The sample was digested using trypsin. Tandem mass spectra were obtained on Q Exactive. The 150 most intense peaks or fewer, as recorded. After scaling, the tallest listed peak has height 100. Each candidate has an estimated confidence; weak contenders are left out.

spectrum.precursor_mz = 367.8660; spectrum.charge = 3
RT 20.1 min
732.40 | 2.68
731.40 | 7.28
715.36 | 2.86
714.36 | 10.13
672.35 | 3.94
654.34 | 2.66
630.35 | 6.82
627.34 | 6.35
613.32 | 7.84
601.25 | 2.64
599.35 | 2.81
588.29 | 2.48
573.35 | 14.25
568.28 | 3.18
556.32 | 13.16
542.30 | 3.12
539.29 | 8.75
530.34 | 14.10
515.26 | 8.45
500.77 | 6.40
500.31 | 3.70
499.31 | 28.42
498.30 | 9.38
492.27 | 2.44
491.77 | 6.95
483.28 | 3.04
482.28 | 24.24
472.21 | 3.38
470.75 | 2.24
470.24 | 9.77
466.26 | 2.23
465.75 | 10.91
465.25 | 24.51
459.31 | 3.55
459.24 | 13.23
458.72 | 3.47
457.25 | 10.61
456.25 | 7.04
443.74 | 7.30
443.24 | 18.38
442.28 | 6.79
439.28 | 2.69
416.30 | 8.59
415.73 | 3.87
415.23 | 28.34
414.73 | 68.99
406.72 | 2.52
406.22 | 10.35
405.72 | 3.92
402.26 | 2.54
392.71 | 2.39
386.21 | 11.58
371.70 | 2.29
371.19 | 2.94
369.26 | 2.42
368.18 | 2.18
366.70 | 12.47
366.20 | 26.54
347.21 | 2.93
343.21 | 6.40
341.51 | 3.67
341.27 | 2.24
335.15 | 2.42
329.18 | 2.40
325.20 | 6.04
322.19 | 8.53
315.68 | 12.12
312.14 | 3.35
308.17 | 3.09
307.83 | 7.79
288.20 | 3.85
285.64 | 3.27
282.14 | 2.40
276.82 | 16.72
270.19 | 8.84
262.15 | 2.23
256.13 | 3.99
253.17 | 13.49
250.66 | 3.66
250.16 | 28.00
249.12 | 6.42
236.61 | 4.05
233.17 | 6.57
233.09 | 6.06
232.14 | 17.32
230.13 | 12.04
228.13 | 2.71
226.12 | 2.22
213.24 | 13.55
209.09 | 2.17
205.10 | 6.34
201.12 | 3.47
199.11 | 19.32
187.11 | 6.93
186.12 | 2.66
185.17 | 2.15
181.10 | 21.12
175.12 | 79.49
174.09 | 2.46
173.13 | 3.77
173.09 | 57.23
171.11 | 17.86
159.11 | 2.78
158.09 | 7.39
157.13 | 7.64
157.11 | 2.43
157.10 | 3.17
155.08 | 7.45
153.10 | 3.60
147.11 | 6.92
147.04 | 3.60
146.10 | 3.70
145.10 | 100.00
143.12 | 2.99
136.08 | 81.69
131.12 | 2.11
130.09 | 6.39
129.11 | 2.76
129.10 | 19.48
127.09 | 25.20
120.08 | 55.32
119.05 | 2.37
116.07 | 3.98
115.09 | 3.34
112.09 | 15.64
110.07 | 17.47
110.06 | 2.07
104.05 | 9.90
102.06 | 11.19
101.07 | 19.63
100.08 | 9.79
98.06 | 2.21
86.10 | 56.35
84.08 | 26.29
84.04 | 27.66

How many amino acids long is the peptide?
It contains 10 residues.

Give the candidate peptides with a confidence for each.
1) TATPTMPARR [0.99]

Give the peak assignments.
a2 = 145.10; y1 = 175.12; y7++ = 414.73; b2 = 173.09; y4 = 499.31; y7++ iso1 = 415.23; y4++ = 250.16; y6++ = 366.20; y8++ = 465.25; y4-NH3 = 482.28; y7+++ = 276.82; imm R-NH3 = 112.09; y6++ iso1 = 366.70; y5++ = 315.68; y8++ iso1 = 465.75; y7-NH3++ = 406.22; imm M = 104.05; y5-NH3 = 613.32; b2-H2O = 155.08; y1-NH3 = 158.09; y6 = 731.40; y8-H2O++ = 456.25; y9-H2O++ = 491.77; y5 = 630.35; y9++ = 500.77; internal PAR = 325.20; b3-H2O = 256.13; y7-H2O++ = 405.72; y4 iso1 = 500.31; a2 iso1 = 146.10; y4++ iso1 = 250.66; y4-NH3 iso1 = 483.28; b4 = 371.19; imm R = 129.11; y6 iso1 = 732.40; internal PTMPAR = 654.34; y3 = 402.26; b2 iso1 = 174.09; y1-H2O = 157.11; y8++ iso2 = 466.26